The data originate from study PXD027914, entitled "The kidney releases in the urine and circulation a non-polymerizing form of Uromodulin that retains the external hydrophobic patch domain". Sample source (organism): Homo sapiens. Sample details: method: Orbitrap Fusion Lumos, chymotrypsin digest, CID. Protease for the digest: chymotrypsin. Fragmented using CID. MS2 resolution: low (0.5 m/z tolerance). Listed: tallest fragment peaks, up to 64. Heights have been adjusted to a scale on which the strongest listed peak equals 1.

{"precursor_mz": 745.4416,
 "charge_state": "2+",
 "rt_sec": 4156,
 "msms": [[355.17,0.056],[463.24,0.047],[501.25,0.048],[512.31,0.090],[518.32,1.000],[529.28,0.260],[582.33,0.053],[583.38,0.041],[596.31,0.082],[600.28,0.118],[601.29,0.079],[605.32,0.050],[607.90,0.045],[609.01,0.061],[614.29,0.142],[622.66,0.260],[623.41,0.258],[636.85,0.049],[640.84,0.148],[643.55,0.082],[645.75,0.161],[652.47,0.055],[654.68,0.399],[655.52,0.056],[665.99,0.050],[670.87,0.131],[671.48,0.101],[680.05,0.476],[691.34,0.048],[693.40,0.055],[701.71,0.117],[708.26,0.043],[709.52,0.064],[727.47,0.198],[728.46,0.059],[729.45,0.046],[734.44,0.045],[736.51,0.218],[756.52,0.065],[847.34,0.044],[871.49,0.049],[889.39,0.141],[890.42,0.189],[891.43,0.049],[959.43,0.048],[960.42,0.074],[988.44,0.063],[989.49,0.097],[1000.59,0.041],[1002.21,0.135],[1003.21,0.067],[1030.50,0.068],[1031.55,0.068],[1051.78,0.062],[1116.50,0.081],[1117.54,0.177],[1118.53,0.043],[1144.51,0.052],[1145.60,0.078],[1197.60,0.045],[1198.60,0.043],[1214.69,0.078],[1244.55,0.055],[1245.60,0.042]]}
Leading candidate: FKTIEDLRNKII
P(correct): 0.50
Alternatives: FKTIEDLRNKIL (0.50)
Neutral mass: 1488.869 Da
Assigned peaks for the first candidate:
- y5, 643.55
- y6, 756.52
- y7, 871.49
- y8, 1000.59
- y10, 1214.69
- y10 2+, 607.90
- b6, 734.44
- b7, 847.34
- b9, 1117.54
- b11 2+, 680.05
- y3-H2O, 355.17
- y10-NH3, 1197.60
- precursor-H2O 2+, 736.51
- b9 13C, 1118.53
- y10-NH3 13C, 1198.60